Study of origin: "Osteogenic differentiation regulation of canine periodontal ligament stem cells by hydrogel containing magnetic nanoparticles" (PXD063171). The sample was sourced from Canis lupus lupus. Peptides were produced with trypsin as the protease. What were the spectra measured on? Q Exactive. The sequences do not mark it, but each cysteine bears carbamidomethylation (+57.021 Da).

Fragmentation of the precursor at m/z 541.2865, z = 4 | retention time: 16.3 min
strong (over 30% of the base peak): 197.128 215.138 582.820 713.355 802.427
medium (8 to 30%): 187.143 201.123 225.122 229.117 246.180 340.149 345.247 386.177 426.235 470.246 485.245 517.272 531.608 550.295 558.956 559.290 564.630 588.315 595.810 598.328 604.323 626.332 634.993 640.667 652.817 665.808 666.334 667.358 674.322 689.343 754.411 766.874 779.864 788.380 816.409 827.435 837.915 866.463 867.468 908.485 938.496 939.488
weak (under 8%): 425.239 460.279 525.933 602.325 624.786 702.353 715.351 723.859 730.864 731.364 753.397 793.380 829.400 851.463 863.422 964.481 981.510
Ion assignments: y2+ +VK 246.180 | y3+ +V 345.247 | y4+ +D 460.279 | y6+ +ND 689.343 | y7+ +L 802.427 | y8+ +H 939.488 | y8++ 470.246 | y10++ +PK(carb) 604.323 | y13+++ +NRD 531.608 | y14+++ +V 564.630 | y15+++ +L 602.325 | y16+++ +D 640.667 | y10-NH3++ 595.810 | b2-H2O+ 225.122 | b3-H2O+ 340.149 | a2+ 215.138 | int(NRD) 386.177 | int(VNRD) 485.245
Leading candidate: EIDLVNRDPK(carb)HLNDDVVK [0.85]
Intensity explained: 34% | Cleavages seen: 11 of 17 | Precursor neutral mass: 2161.117 Da | Residues whose order the peaks leave open: E1-I2, N6-D8, P9-K10, N13-D14, V17-K18